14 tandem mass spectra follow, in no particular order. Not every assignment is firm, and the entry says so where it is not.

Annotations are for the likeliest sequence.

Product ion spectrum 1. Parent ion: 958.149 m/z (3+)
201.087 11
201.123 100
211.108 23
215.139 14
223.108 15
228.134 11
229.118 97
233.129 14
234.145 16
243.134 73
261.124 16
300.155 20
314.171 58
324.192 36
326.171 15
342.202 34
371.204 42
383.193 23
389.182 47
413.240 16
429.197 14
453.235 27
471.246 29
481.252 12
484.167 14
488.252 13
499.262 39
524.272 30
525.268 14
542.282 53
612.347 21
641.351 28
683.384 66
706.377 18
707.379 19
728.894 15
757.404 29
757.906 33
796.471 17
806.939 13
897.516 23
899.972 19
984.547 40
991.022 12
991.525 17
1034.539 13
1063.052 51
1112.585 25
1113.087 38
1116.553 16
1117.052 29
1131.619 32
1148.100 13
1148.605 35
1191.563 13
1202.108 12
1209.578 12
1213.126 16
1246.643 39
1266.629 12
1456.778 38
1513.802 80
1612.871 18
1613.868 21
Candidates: no reliable match

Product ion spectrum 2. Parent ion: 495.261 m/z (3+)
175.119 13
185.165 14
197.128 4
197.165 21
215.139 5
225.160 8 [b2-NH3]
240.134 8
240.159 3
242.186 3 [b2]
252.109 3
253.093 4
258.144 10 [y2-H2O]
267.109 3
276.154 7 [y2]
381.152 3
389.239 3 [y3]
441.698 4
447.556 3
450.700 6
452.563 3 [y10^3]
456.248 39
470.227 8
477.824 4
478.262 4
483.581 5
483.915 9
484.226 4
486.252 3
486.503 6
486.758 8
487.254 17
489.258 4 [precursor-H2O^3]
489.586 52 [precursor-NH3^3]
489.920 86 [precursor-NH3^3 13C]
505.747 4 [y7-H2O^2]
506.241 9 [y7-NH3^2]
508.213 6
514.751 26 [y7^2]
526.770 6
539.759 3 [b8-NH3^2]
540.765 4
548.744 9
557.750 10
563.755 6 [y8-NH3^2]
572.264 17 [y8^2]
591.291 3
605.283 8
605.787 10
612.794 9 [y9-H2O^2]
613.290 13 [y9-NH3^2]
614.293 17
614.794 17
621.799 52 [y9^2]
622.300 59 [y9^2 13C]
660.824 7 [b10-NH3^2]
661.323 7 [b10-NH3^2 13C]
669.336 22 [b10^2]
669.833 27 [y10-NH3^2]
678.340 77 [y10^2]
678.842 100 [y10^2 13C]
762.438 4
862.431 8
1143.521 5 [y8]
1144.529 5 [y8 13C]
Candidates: {"KLVDC[+57.0215]H[+57.0215]RELEK": 0.60, "KLVDC[+57.0215]HRE[+57.0215]LEK": 0.10}
The fragments leave the site open.

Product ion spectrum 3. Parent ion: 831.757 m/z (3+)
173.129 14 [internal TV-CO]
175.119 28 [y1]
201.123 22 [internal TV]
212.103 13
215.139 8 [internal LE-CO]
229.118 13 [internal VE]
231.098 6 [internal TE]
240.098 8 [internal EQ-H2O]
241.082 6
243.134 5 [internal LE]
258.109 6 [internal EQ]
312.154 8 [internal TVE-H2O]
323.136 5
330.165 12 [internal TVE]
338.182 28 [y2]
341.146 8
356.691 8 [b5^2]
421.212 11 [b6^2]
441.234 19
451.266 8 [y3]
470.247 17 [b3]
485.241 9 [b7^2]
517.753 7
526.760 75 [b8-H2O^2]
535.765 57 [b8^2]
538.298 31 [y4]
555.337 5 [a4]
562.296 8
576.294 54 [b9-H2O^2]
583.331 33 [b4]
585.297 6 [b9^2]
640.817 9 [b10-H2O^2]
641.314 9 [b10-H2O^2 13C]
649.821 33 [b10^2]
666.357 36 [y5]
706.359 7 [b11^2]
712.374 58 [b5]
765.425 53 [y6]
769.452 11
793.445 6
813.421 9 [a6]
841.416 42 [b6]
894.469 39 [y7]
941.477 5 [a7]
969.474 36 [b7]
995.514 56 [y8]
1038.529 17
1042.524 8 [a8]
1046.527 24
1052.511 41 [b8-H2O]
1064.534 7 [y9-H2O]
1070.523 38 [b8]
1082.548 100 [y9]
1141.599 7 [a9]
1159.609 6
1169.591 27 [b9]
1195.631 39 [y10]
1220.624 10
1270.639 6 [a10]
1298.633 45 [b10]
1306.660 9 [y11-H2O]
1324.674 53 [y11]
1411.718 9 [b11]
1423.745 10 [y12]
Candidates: {"[+57.0215]-RQQLEEQTVELSTEVQSLYR": 0.65}

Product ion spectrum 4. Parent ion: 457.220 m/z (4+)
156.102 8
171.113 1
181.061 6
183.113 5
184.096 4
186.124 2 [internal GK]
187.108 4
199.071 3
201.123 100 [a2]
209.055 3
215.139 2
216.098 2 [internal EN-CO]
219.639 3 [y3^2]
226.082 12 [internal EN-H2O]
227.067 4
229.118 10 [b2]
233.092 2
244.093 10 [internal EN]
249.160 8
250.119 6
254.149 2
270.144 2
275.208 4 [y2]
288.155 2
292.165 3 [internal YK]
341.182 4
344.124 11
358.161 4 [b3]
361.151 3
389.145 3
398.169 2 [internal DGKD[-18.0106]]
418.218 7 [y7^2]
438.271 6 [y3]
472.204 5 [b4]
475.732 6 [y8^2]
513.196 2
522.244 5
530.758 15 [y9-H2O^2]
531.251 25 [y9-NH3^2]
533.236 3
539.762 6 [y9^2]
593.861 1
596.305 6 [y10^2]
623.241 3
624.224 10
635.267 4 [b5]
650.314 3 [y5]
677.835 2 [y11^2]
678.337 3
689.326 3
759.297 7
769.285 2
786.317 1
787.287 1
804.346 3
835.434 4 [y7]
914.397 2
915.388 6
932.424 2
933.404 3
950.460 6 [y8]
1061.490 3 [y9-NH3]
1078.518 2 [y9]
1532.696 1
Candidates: {"DIENYIQDGKD[-18.0106]DYKK": 0.45, "DIENYIQDGKDD[-18.0106]YKK": 0.45}
The fragments leave the site open.

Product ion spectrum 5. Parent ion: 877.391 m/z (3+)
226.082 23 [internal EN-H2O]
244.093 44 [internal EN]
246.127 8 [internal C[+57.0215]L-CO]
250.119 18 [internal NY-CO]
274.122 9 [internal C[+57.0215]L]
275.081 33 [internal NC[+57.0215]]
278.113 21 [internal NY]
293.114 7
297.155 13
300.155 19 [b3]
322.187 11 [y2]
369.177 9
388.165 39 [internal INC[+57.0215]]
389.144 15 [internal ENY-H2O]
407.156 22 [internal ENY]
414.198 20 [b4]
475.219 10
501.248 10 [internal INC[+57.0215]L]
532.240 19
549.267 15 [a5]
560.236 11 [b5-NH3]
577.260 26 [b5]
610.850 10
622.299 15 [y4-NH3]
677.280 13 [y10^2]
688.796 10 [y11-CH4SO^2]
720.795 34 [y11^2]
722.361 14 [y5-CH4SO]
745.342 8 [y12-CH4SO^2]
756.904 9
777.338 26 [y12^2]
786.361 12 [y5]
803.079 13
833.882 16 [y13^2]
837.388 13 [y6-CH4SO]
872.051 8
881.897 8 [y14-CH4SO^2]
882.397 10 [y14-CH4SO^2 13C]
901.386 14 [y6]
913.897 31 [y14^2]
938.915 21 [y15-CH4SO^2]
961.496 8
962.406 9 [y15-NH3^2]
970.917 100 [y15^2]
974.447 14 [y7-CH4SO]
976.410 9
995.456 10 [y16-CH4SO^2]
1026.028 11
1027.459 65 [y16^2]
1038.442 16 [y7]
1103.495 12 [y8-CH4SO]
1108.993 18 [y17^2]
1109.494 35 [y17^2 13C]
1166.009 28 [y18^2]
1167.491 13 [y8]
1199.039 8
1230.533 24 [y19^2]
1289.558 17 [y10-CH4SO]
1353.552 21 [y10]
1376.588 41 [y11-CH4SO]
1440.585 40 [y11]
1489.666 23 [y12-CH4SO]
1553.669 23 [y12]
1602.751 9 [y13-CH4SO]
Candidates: {"AVENYINC[+57.0215]LLSGEEHDM[+15.9949]W[+31.9898]VFR": 0.90}

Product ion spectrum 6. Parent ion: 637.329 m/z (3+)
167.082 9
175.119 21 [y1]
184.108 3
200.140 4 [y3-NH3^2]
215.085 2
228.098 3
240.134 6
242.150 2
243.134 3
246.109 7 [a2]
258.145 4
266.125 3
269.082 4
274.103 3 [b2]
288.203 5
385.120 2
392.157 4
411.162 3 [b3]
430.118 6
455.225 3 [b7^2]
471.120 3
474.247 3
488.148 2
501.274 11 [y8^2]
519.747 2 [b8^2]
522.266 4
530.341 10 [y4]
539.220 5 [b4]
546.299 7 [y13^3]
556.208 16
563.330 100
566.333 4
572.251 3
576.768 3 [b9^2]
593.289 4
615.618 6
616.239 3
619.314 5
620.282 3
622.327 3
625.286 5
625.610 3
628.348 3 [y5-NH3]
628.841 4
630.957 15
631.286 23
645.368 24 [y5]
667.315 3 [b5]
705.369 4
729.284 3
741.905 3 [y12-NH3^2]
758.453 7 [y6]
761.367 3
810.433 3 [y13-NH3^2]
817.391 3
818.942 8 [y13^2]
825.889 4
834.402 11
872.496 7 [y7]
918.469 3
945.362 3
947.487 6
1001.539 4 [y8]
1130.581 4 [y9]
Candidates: {"[+57.0215]-SEHQKLEENIDNIKR": 0.50, "SE[+57.0215]HQKLEENIDNIKR": 0.25}
The fragments leave the site open.

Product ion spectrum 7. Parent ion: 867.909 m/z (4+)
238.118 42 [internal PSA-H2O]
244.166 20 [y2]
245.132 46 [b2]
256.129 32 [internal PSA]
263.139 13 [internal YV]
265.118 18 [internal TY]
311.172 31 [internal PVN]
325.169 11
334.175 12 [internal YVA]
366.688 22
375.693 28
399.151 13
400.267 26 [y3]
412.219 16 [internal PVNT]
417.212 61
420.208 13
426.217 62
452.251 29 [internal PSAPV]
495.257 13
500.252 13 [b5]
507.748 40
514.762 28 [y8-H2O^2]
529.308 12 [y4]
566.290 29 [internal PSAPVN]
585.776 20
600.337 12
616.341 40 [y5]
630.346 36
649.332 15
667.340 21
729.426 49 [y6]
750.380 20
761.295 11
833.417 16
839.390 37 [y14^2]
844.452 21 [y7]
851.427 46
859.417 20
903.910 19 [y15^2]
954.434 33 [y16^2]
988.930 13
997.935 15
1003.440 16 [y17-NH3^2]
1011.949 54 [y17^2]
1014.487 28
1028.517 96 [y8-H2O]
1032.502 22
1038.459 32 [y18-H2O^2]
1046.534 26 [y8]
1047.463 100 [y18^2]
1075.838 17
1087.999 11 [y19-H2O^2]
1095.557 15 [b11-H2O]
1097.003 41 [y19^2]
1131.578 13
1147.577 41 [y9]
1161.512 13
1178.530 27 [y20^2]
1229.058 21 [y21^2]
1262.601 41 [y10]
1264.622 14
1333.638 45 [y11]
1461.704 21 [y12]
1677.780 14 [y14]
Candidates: {"LMPSAPVNTTTYVADTESEQADTW[+15.9949]DLSERPK": 0.75}

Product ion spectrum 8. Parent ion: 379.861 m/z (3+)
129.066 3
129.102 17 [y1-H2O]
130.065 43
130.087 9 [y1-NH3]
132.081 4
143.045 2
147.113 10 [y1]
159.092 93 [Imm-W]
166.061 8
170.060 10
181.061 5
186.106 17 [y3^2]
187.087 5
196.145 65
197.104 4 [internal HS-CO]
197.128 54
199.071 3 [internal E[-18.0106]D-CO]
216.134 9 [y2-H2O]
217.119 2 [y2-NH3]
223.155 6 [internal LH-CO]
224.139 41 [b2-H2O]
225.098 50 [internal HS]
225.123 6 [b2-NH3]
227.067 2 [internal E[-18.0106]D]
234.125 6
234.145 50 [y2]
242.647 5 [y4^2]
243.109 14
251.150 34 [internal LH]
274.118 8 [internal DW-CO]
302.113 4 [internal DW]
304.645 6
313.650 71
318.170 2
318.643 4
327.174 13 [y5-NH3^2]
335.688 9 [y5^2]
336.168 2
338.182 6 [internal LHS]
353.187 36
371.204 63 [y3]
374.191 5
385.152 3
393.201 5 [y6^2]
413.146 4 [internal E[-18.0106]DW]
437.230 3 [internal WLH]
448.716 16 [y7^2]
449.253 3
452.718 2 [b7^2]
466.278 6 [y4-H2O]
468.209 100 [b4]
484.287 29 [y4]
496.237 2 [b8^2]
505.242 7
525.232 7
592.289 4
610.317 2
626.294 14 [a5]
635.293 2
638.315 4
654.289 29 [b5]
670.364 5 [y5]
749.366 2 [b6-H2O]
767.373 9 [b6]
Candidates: {"QLE[-18.0106]DWLHSK": 0.55, "QLED[-18.0106]WLHSK": 0.35}
The fragments leave the site open.

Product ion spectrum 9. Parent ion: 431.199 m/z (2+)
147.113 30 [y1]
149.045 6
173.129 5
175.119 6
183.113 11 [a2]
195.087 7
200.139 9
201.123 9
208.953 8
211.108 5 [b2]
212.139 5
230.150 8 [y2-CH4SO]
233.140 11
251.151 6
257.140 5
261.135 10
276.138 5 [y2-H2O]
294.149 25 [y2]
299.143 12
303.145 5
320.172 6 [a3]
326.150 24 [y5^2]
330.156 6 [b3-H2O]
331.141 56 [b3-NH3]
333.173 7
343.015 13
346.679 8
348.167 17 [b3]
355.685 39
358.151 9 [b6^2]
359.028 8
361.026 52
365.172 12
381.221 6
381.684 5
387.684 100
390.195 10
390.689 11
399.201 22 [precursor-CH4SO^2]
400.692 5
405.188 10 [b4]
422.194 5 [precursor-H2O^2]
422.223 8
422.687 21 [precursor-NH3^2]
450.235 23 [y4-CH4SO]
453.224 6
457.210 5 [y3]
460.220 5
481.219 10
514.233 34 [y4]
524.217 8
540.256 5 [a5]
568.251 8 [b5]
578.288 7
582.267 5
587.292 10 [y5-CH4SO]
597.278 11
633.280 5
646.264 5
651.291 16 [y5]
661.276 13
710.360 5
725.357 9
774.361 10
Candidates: {"N[-17.0265]IHGYM[+15.9949]K": 0.65}

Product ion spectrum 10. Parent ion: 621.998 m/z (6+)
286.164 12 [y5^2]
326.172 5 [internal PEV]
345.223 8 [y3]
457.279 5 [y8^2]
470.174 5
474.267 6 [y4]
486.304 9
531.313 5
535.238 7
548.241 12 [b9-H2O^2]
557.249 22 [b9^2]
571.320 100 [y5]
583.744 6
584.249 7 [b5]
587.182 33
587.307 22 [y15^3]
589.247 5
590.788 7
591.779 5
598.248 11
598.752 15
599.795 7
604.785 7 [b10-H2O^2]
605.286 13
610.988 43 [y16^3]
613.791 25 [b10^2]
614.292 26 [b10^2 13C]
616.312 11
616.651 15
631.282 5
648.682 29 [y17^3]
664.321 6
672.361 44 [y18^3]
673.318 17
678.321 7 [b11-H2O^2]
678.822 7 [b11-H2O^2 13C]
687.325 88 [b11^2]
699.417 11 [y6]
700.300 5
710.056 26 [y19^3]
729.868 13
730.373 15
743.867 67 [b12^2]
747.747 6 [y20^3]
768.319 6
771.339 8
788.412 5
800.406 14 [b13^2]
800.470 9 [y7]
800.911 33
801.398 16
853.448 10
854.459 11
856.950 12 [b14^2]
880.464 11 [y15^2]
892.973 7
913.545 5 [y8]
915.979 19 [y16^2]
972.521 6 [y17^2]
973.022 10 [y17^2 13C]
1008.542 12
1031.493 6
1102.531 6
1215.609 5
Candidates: {"ISMDHPH[+57.0215]HTLFIILALANANRDEFLTKPEVAR": 0.15, "ISMDHPHH[+57.0215]TLFIILALANANRDEFLTKPEVAR": 0.15}
The fragments leave the site open.

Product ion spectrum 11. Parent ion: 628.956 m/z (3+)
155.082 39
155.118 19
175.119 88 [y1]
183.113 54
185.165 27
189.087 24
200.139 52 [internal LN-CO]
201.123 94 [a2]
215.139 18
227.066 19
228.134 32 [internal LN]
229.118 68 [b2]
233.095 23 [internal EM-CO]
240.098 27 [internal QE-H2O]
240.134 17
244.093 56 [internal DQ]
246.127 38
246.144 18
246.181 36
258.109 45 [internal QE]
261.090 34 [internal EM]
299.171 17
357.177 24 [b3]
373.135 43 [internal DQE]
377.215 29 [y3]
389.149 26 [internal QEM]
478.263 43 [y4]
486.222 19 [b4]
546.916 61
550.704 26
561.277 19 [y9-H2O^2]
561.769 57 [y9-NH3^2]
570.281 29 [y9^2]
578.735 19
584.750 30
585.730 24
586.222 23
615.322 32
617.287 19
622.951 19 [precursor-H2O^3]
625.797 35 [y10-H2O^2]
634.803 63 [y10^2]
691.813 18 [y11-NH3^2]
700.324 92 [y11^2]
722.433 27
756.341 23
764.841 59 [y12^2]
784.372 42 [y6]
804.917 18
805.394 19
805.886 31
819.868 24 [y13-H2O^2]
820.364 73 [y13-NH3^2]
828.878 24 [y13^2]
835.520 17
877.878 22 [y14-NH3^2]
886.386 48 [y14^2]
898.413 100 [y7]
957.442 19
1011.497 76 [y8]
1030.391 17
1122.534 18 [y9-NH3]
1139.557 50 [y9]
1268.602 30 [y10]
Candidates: {"LDQEMEQLNH[+15.9949]H[+15.9949]TTTR": 0.75}

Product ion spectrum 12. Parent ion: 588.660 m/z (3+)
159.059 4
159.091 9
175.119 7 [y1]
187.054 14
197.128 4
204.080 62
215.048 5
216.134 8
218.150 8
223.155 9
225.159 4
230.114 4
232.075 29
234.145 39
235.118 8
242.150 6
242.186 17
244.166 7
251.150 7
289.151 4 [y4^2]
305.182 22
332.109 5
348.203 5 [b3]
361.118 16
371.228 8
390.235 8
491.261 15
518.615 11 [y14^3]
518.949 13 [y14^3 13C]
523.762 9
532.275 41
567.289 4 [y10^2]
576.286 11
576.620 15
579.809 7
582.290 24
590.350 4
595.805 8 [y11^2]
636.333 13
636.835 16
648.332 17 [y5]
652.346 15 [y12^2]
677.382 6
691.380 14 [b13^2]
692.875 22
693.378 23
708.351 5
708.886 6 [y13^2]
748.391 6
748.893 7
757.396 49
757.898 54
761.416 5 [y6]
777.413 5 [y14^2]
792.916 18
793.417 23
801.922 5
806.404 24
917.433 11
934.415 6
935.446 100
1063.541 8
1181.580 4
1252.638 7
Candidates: {"LPHIIGGSDLIAH[+57.0215]HAR": 0.25, "LPHIIGGSDLIAHH[+57.0215]AR": 0.10}
The fragments leave the site open.

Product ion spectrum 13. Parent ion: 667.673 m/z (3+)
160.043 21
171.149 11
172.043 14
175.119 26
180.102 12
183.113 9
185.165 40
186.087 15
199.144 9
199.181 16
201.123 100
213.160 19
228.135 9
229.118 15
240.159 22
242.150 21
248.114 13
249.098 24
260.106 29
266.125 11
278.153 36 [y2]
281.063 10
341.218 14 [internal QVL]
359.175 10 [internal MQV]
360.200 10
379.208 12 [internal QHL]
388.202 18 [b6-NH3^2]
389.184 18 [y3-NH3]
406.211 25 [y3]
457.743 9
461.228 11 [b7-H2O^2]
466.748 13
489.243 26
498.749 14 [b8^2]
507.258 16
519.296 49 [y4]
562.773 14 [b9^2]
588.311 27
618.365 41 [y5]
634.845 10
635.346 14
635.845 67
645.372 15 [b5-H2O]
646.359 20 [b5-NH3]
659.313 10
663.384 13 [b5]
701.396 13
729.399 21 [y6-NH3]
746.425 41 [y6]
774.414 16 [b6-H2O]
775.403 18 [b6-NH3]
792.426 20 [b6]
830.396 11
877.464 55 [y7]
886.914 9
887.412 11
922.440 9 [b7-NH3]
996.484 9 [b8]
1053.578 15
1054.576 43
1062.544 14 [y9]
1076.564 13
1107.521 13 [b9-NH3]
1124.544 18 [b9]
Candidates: {"KQHLK[+27.9949]EM[+15.9949]GQMQVLQMK": 0.45, "[+27.9949]-KQHLKEM[+15.9949]GQMQVLQMK": 0.40}
The fragments leave the site open.

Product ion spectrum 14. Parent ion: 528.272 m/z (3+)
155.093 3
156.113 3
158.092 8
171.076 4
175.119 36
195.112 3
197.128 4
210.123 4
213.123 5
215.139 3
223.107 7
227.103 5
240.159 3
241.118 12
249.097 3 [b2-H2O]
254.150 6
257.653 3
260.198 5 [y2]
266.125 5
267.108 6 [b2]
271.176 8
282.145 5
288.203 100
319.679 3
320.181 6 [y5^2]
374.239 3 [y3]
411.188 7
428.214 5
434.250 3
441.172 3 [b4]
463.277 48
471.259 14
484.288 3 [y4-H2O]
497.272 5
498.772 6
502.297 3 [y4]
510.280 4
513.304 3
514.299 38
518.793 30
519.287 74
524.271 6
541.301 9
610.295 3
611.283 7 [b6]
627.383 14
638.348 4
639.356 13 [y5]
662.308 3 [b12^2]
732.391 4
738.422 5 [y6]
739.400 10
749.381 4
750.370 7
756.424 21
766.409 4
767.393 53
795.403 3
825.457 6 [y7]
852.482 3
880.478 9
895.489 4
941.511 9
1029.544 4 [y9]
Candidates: {"HQ[+0.9840]SSIGFSVHQNLK": 0.85}

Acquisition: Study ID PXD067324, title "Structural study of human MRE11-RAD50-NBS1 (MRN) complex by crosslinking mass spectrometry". Sample source (organism): Homo sapiens. Crosslinking mass spectrometry of purified recombinant human MRE11-RAD50-NBS1 (MRN) complex bound to DNA in the presence of ATM, to support cryo-EM structural models of DNA end sensing. One crosslinked gel sample was injected twice with two stepped collision energy settings. Cleavage enzyme: trypsin. These spectra were measured on Orbitrap Exploris 480. The software merged each recognised isotope cluster into one peak at charge 1.